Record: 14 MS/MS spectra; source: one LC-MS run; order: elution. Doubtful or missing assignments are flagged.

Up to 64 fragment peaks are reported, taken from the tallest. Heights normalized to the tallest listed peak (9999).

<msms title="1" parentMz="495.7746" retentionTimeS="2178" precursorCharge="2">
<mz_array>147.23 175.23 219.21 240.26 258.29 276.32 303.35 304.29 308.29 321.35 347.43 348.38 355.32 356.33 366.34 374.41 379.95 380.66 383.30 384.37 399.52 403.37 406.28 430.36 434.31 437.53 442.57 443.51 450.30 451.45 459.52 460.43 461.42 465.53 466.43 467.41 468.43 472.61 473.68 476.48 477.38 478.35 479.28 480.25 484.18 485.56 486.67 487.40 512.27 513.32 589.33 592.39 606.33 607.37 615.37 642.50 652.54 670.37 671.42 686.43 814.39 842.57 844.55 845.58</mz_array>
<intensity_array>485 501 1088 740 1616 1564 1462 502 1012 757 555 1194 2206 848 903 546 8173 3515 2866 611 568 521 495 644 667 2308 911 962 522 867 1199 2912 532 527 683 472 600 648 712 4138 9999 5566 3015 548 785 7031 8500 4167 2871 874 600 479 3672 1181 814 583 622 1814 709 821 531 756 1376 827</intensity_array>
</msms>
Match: REILGTC[+71.0371]K (confidence 0.90)
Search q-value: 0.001
Neutral mass: 989.535 Da
Stretches of unproven order: R1-I3, G5-T6
Explained peaks:
m/z 147.23: y1
m/z 240.26: y4²⁺
m/z 258.29: a2
m/z 321.35: y2
m/z 479.28: y4
m/z 480.25: y4+i
m/z 486.67: parent-H2O²⁺
m/z 512.27: b4
m/z 513.32: b4+i
m/z 592.39: y5
m/z 652.54: b6-H2O
m/z 670.37: b6
m/z 671.42: b6+i
m/z 844.55: b7
m/z 845.58: b7+i

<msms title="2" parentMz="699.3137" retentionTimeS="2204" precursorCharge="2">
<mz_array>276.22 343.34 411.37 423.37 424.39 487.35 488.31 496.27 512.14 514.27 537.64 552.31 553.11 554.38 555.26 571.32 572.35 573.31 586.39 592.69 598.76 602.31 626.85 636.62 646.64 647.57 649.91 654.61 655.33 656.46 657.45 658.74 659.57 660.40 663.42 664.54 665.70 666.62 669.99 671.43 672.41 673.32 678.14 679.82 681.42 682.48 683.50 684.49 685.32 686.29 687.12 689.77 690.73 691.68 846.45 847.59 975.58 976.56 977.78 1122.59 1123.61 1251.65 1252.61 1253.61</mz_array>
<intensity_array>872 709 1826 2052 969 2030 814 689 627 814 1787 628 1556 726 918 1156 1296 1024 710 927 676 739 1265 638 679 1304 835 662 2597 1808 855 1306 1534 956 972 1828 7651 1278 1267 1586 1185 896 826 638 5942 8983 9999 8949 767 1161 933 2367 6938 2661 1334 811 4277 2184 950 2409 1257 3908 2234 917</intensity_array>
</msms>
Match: RGETESE[+57.0215]EFEK (confidence 0.70); else something else (confidence 0.30)
Neutral mass: 1396.613 Da
Explained peaks:
m/z 276.22: y2
m/z 343.34: b3
m/z 423.37: y3
m/z 552.31: y4
m/z 690.73: parent-H2O²⁺
m/z 846.45: b7
m/z 847.59: b7+i
m/z 975.58: b8
m/z 976.56: b8+i
m/z 1122.59: b9
m/z 1123.61: b9+i
m/z 1251.65: b10
m/z 1252.61: b10+i

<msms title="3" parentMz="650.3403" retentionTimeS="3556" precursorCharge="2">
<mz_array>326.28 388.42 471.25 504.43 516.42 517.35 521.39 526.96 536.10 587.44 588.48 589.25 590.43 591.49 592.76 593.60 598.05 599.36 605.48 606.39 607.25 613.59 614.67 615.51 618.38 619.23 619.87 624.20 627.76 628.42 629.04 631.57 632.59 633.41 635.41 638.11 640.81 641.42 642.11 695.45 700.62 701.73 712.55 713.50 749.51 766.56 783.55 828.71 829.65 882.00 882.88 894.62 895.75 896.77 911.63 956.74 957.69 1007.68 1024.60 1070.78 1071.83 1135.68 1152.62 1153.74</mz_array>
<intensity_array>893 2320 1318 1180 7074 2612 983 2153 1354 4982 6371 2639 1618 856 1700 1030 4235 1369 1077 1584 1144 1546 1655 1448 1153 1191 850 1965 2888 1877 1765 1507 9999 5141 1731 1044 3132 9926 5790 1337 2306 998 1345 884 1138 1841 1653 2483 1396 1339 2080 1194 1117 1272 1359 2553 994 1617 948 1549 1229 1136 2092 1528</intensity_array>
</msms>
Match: NNNQQLAQLQK isolated at M+1 (confidence 0.85); else something else (confidence 0.15)
Neutral mass: 1298.666 Da (M+1 peak)
Stretches of unproven order: none
Explained peaks:
m/z 326.28: b3-NH3
m/z 388.42: y3
m/z 471.25: b4
m/z 516.42: y4
m/z 517.35: y4+i
m/z 536.10: y9²⁺
m/z 587.44: y5
m/z 599.36: b5
m/z 640.81: parent-H2O²⁺
m/z 695.45: b6-NH3
m/z 700.62: y6
m/z 701.73: y6+i
m/z 712.55: b6
m/z 783.55: b7
m/z 828.71: y7
m/z 829.65: y7+i
m/z 911.63: b8
m/z 956.74: y8
m/z 957.69: y8+i
m/z 1007.68: b9-NH3
m/z 1024.60: b9
m/z 1070.78: y9
m/z 1071.83: y9+i
m/z 1135.68: b10-NH3
m/z 1152.62: b10
m/z 1153.74: b10+i

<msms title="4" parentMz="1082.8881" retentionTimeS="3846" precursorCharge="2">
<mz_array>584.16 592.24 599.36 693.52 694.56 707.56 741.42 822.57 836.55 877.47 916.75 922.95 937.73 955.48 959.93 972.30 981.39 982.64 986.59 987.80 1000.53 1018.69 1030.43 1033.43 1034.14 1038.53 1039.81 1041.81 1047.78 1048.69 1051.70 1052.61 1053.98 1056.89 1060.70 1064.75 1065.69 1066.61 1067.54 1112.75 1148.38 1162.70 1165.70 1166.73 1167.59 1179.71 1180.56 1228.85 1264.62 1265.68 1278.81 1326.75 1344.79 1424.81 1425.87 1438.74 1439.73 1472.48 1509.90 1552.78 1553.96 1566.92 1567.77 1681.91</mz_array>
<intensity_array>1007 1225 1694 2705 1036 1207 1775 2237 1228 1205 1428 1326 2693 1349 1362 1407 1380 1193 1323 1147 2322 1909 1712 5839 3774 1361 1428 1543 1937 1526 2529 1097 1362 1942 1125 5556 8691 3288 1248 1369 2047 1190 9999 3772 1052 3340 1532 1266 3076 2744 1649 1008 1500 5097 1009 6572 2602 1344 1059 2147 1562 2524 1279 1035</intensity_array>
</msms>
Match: C[+71.0371]C[+57.0215]YDGAC[+57.0215]VNNDETC[+57.0215]EQR (confidence 0.35); else something else (confidence 0.65)
Neutral mass: 2163.762 Da
Explained peaks:
m/z 693.52: y5
m/z 694.56: y5+i
m/z 741.42: b6
m/z 822.57: y6
m/z 1000.53: b8
m/z 1051.70: y8
m/z 1052.61: y8+i
m/z 1165.70: y9
m/z 1166.73: y9+i
m/z 1264.62: y10
m/z 1265.68: y10+i
m/z 1424.81: y11
m/z 1425.87: y11+i
m/z 1552.78: y13
m/z 1553.96: y13+i

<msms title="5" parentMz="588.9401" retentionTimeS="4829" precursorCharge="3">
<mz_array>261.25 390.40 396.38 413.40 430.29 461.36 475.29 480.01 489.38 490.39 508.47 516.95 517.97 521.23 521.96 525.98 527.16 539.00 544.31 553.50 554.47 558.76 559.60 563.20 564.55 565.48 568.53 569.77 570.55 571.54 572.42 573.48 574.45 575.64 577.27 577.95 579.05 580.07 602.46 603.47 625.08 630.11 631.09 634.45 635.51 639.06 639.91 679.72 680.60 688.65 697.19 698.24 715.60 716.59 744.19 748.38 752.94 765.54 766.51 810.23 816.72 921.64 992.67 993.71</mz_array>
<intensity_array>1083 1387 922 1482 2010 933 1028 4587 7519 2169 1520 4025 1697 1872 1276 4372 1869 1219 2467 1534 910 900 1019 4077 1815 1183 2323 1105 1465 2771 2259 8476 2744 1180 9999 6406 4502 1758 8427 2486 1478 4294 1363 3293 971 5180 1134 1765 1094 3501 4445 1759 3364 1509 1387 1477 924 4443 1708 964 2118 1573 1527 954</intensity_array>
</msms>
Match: QEHC[+57.0215]GC[+71.0371]YTLLVENK (confidence 0.70); else something else (confidence 0.30)
Neutral mass: 1763.798 Da
Explained peaks:
m/z 261.25: y2
m/z 390.40: y3
m/z 475.29: b7²⁺
m/z 489.38: y4
m/z 516.95: b8-H2O²⁺
m/z 525.98: b8²⁺
m/z 573.48: b9-H2O²⁺
m/z 577.27: y9²⁺
m/z 602.46: y5
m/z 603.47: y5+i
m/z 630.11: b10-H2O²⁺
m/z 639.06: b10²⁺
m/z 688.65: b11²⁺
m/z 715.60: y6
m/z 716.59: y6+i
m/z 752.94: b12²⁺
m/z 810.23: b13²⁺ or y13-H2O²⁺
m/z 816.72: y7

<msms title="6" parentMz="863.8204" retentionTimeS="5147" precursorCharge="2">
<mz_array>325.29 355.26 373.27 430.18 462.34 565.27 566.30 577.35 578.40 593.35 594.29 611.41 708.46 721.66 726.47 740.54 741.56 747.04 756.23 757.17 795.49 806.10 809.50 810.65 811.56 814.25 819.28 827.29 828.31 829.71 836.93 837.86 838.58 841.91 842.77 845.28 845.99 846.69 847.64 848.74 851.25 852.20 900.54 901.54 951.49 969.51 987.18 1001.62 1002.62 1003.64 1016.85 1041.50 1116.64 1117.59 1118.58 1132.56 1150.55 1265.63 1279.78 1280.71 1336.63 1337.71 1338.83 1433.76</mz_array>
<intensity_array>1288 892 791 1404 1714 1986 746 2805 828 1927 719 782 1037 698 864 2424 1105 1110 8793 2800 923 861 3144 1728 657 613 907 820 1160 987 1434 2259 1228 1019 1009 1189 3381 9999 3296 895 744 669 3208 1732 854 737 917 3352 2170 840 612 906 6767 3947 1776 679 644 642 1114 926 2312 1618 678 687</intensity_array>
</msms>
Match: E[+14.0157]SC[+57.0215]GYDTC[+57.0215]YDWEK (confidence 0.85); else something else (confidence 0.15)
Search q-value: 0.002
Neutral mass: 1725.626 Da
Stretches of unproven order: E1-C3, W11-K13
Explained peaks:
m/z 373.27: b3-H2O
m/z 462.34: y3
m/z 577.35: y4
m/z 578.40: y4+i
m/z 593.35: b5-H2O
m/z 594.29: b5-H2O+i
m/z 611.41: b5
m/z 708.46: b6-H2O
m/z 726.47: b6
m/z 740.54: y5
m/z 741.56: y5+i
m/z 809.50: b7-H2O
m/z 810.65: b7-H2O+i
m/z 900.54: y6
m/z 901.54: y6+i
m/z 969.51: b8-H2O
m/z 1001.62: y7
m/z 1002.62: y7+i
m/z 1116.64: y8
m/z 1117.59: y8+i
m/z 1132.56: b9-H2O
m/z 1150.55: b9
m/z 1265.63: b10
m/z 1279.78: y9
m/z 1280.71: y9+i
m/z 1336.63: y10
m/z 1337.71: y10+i
m/z 1433.76: b11-H2O

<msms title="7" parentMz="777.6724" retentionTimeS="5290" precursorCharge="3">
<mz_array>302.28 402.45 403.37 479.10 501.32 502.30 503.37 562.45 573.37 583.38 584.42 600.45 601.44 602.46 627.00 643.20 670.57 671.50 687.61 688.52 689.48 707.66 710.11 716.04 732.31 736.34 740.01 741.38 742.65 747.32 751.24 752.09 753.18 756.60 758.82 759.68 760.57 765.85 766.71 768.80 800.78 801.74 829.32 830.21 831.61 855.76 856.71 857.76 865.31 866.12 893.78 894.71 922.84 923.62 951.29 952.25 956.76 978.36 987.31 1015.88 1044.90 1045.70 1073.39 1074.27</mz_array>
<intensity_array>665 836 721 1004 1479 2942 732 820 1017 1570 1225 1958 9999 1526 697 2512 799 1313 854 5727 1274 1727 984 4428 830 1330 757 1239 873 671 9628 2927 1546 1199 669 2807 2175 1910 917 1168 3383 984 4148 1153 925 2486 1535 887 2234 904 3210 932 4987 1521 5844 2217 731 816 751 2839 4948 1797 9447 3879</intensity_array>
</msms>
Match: no confident match
Neutral mass: 2329.995 Da

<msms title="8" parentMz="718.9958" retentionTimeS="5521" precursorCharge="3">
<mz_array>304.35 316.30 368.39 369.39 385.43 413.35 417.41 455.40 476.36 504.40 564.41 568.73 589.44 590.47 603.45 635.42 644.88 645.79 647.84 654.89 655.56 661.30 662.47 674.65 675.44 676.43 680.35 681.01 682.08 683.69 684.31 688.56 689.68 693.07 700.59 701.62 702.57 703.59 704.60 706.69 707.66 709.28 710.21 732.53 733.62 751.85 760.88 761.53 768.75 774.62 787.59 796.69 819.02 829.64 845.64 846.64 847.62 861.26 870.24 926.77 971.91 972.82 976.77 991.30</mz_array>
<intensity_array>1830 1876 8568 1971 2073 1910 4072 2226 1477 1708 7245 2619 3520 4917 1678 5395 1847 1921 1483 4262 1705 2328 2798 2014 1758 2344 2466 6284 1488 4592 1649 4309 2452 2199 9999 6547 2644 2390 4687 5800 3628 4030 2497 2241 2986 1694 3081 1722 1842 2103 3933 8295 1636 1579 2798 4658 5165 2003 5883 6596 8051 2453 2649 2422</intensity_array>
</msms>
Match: TTTTNTQVEGDDE[+57.0215]AAFLER (confidence 0.30); else TTTTNTQVEGDD[+57.0215]EAAFLER (confidence 0.25); else TTTTNTQVEGD[+57.0215]DEAAFLER (confidence 0.10); else TTTTNTQVE[+57.0215]GDDEAAFLER (confidence 0.05); else something else (confidence 0.30)
The doubt is over which residue is modified.
Neutral mass: 2153.966 Da
Explained peaks, assuming the first:
m/z 304.35: y2 or b3
m/z 417.41: y3
m/z 504.40: y8²⁺
m/z 564.41: y4
m/z 590.47: y10²⁺
m/z 603.45: b6-NH3
m/z 635.42: y5
m/z 654.89: y11²⁺
m/z 704.60: y12²⁺
m/z 706.69: y6
m/z 760.88: b14²⁺
m/z 768.75: y13²⁺
m/z 787.59: b15-H2O²⁺
m/z 796.69: b15²⁺
m/z 819.02: y14²⁺
m/z 829.64: b8-H2O
m/z 847.62: b8
m/z 861.26: b16-H2O²⁺
m/z 870.24: b16²⁺
m/z 926.77: y16²⁺ or b17²⁺
m/z 991.30: b18²⁺

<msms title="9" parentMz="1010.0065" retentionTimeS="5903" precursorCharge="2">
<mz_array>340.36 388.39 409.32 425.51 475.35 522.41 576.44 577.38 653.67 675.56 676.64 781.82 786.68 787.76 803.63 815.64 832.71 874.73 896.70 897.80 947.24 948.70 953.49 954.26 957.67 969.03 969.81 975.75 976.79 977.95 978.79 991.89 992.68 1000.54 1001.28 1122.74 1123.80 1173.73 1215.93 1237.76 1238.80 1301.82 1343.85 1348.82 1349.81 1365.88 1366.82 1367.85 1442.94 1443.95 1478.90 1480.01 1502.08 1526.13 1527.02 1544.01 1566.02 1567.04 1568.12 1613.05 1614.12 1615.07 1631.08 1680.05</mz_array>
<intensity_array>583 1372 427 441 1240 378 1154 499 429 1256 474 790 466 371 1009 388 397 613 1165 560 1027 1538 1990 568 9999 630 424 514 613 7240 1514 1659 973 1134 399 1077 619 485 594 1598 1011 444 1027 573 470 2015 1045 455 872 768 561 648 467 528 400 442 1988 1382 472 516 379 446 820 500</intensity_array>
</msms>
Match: IPEISIQDM[+15.9949]TAQVTSPSGK isolated at M+1 (confidence 0.90)
Neutral mass: 2017.998 Da (M+1 peak)
Stretches of unproven order: I1-E3, P16-K19
Explained peaks:
m/z 340.36: b3
m/z 388.39: y4
m/z 425.51: a4
m/z 475.35: y5
m/z 522.41: b5-H2O
m/z 576.44: y6
m/z 577.38: y6+i
m/z 653.67: b6
m/z 675.56: y7
m/z 676.64: y7+i
m/z 786.68: y8-NH3
m/z 803.63: y8
m/z 874.73: y9
m/z 896.70: b8
m/z 897.80: b8+i
m/z 957.67: y10-H2O
m/z 975.75: y10
m/z 1000.54: parent-H2O²⁺
m/z 1122.74: y11
m/z 1123.80: y11+i
m/z 1237.76: y12
m/z 1238.80: y12+i
m/z 1343.85: b12
m/z 1348.82: y13-NH3
m/z 1349.81: y13-NH3+i
m/z 1365.88: y13
m/z 1366.82: y13+i
m/z 1442.94: b13
m/z 1443.95: b13+i
m/z 1478.90: y14
m/z 1480.01: y14+i
m/z 1544.01: b14
m/z 1566.02: y15
m/z 1567.04: y15+i
m/z 1613.05: b15-H2O
m/z 1614.12: b15-H2O+i
m/z 1631.08: b15

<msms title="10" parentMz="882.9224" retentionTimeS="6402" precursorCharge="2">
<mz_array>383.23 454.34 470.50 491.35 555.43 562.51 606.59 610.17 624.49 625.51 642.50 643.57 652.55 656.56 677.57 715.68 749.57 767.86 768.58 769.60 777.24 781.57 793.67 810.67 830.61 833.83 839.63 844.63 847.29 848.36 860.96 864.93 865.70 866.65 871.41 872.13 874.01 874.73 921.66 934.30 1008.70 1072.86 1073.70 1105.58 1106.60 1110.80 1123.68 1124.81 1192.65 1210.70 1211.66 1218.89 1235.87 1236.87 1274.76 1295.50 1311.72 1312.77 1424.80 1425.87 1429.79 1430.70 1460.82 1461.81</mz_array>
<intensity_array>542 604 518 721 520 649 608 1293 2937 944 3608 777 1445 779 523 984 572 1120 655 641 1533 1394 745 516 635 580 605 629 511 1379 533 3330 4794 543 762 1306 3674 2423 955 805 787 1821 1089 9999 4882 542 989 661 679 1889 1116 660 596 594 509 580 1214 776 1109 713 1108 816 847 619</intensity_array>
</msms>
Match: VLQLTSW[+15.9949]DEDAWASK (confidence 0.90)
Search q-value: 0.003
Neutral mass: 1763.830 Da
Stretches of unproven order: V1-L2, D8-E9, D10-A11, A13-K15
Explained peaks:
m/z 454.34: b4
m/z 491.35: y4
m/z 555.43: b5
m/z 624.49: b6-H2O
m/z 642.50: b6
m/z 643.57: b6+i
m/z 656.56: y11²⁺
m/z 677.57: y6
m/z 777.24: y13²⁺
m/z 844.63: b7
m/z 874.01: parent-H2O²⁺
m/z 921.66: y8
m/z 1105.58: y9-H2O
m/z 1106.60: y9-H2O+i
m/z 1123.68: y9
m/z 1124.81: y9+i
m/z 1192.65: y10-H2O
m/z 1210.70: y10
m/z 1211.66: y10+i
m/z 1274.76: b11
m/z 1311.72: y11
m/z 1312.77: y11+i
m/z 1424.80: y12
m/z 1425.87: y12+i
m/z 1460.82: b12
m/z 1461.81: b12+i

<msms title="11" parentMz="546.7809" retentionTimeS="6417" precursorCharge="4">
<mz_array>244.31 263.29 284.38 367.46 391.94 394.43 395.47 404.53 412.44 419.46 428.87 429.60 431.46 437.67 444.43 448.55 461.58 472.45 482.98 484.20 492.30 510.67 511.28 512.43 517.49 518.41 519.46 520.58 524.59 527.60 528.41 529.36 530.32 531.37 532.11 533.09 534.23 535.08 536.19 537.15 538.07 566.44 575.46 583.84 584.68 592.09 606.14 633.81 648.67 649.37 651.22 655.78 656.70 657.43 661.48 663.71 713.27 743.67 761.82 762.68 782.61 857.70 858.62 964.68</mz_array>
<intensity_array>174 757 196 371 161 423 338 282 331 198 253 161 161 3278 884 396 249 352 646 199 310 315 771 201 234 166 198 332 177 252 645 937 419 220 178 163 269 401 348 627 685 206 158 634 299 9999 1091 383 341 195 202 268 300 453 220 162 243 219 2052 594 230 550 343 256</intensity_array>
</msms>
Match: none found
Neutral mass: 2183.094 Da

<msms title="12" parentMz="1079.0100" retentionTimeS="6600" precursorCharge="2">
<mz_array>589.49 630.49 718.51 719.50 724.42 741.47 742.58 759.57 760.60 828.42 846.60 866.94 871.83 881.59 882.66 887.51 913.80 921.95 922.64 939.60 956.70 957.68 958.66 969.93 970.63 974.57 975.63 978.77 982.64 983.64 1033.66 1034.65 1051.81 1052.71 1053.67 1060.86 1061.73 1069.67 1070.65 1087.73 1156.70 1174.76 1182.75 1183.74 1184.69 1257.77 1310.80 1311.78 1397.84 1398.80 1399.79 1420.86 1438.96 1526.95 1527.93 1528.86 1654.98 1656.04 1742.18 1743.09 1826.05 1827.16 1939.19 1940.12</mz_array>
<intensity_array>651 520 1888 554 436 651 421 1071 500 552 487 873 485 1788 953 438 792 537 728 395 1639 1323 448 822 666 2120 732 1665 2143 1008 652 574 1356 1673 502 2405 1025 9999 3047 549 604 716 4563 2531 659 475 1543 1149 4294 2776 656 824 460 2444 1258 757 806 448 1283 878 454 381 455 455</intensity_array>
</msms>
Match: AELTSQESQISTYEEELAK isolated at M+1 (confidence 0.90)
Neutral mass: 2156.005 Da (M+1 peak)
Stretches of unproven order: A1-E2, L3-S5, E15-K19
Explained peaks:
m/z 589.49: y5
m/z 630.49: b6
m/z 718.51: y6
m/z 719.50: y6+i
m/z 741.47: b7-H2O
m/z 759.57: b7
m/z 760.60: b7+i
m/z 846.60: b8
m/z 881.59: y7
m/z 882.66: y7+i
m/z 956.70: b9-H2O
m/z 974.57: b9
m/z 975.63: b9+i
m/z 978.77: y17²⁺
m/z 982.64: y8
m/z 983.64: y8+i
m/z 1052.71: y9-NH3
m/z 1053.67: y9-NH3+i
m/z 1087.73: b10
m/z 1156.70: b11-H2O
m/z 1174.76: b11
m/z 1182.75: y10
m/z 1183.74: y10+i
m/z 1257.77: b12-H2O
m/z 1310.80: y11
m/z 1311.78: y11+i
m/z 1397.84: y12
m/z 1398.80: y12+i
m/z 1420.86: b13-H2O
m/z 1438.96: b13
m/z 1526.95: y13
m/z 1527.93: y13+i
m/z 1654.98: y14
m/z 1656.04: y14+i

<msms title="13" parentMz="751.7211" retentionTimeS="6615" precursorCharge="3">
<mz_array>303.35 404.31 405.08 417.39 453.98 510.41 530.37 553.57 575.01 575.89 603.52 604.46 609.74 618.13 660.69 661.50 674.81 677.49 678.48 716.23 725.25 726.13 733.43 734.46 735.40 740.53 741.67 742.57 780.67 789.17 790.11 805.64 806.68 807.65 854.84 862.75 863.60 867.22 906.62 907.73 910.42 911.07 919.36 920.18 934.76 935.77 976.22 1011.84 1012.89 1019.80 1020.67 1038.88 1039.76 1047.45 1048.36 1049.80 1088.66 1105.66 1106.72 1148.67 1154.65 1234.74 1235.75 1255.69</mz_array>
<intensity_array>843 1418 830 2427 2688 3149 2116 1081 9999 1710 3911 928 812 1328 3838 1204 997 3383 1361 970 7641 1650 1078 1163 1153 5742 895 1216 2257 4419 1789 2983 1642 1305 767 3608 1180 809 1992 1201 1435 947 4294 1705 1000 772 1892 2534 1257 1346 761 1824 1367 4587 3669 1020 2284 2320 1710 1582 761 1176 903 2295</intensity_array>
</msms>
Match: none found
Neutral mass: 2252.141 Da

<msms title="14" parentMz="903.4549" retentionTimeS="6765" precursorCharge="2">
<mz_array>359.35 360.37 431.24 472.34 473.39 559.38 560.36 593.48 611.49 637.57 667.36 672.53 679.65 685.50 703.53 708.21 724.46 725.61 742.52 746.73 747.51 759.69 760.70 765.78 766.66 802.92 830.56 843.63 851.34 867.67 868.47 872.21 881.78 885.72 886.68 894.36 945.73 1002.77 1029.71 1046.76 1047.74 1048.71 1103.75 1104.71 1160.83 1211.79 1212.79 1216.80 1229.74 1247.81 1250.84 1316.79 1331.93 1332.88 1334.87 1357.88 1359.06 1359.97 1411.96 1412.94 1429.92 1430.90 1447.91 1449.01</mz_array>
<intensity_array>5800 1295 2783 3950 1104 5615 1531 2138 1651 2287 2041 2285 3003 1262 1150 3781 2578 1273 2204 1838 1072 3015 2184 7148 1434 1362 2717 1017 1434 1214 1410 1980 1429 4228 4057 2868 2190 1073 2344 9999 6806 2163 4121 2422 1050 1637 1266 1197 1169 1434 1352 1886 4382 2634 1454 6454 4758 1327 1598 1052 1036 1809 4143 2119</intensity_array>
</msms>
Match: EFDPTITD[+57.0215]ASLSLPSR (confidence 0.30); else EFD[+57.0215]PTITDASLSLPSR (confidence 0.30); else E[+57.0215]FDPTITDASLSLPSR (confidence 0.05); else something else (confidence 0.35)
The doubt is over which residue is modified.
Neutral mass: 1804.895 Da
Explained peaks, assuming the first:
m/z 359.35: y3
m/z 360.37: y3+i
m/z 472.34: y4
m/z 473.39: y4+i
m/z 559.38: y5
m/z 560.36: y5+i
m/z 672.53: y6
m/z 685.50: b6-H2O
m/z 703.53: b6
m/z 708.21: y13²⁺
m/z 742.52: y7-NH3
m/z 759.69: y7
m/z 765.78: y14²⁺
m/z 830.56: y8
m/z 1002.77: y9
m/z 1029.71: b9-H2O
m/z 1103.75: y10
m/z 1104.71: y10+i
m/z 1216.80: y11
m/z 1229.74: b11-H2O
m/z 1247.81: b11
m/z 1316.79: b12-H2O
m/z 1334.87: b12
m/z 1429.92: b13-H2O
m/z 1447.91: b13
m/z 1449.01: b13+i

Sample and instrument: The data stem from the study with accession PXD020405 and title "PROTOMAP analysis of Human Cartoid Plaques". Origin (species): Homo sapiens. 100 µg protein extract separated on 10% SDS-PAGE; each lane cut into 22 bands, in-gel trypsin digestion; label-free LC-MS/MS on LTQ or LTQ Orbitrap Velos. The sample: material: carotid atherosclerotic plaque tissue; clinical group: carotid atherosclerosis; method: SDS-PAGE in-gel tryptic digest, label-free LC-MS/MS; fraction: gel band 4. The proteins were cleaved with trypsin. Which fragmentation method? CID. Low-resolution MS/MS; allow 0.5 m/z on fragment masses.